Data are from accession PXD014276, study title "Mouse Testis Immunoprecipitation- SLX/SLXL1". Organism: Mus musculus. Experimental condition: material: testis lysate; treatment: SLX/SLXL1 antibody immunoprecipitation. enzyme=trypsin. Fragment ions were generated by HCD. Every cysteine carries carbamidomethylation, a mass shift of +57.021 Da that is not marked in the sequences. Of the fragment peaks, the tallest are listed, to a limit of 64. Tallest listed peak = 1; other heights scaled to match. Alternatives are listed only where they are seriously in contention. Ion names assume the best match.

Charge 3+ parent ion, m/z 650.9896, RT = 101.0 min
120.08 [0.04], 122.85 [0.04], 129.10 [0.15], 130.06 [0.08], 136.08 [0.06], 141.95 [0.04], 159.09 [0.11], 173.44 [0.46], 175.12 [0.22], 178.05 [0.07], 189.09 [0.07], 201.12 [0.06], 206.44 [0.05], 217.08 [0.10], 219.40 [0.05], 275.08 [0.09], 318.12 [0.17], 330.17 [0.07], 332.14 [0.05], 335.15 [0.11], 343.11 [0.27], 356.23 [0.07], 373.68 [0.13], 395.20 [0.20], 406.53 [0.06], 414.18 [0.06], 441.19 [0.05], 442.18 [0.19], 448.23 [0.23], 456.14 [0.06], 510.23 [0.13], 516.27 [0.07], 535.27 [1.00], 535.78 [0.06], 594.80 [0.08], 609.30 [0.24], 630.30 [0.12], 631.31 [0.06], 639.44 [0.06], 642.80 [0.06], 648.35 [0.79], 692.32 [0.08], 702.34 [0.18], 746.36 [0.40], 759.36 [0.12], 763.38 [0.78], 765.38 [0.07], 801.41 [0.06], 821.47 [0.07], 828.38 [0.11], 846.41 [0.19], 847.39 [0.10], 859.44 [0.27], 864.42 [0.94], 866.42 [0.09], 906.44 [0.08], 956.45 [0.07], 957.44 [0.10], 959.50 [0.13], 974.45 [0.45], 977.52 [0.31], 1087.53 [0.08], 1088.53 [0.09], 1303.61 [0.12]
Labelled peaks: y1 +R at 175.12; y2 +C at 335.15; y3 +I at 448.23; y4 +S at 535.27; y5 +I at 648.35; y6 +D at 763.38; y7 +T at 864.42; y8 +L at 977.52; b3 +KLN at 356.23; b4 +C at 516.27; b5 +W at 702.34; b6 +G at 759.36; b7 +S at 846.41; b8 +Q at 974.45; b9 +L at 1087.53; b10^2+ +T at 594.80; b11 +D at 1303.61; y2-NH3 at 318.12; y5-NH3 at 631.31; y6-NH3 at 746.36; y6-NH3^2+ at 373.68; y7-NH3 at 847.39; y8-H2O at 959.50; y9-NH3 at 1088.53; b7-H2O at 828.38; b8-H2O at 956.45; b8-NH3 at 957.44; TD-CO internal at 189.09; IS internal at 201.12; TD internal at 217.08; NC internal at 275.08; LTD internal at 330.17; imm. W at 159.09
Potential peptides: {"KLNCWGSQLTDISICR": "high, 99%"}
Formula: C82H135N25O26S2 | Mass error: +0.9 ppm | Explained intensity: 69% | Bond coverage: 13 of 15 | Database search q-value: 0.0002 | Organism: Mus musculus | Observed mass: 1949.947 Da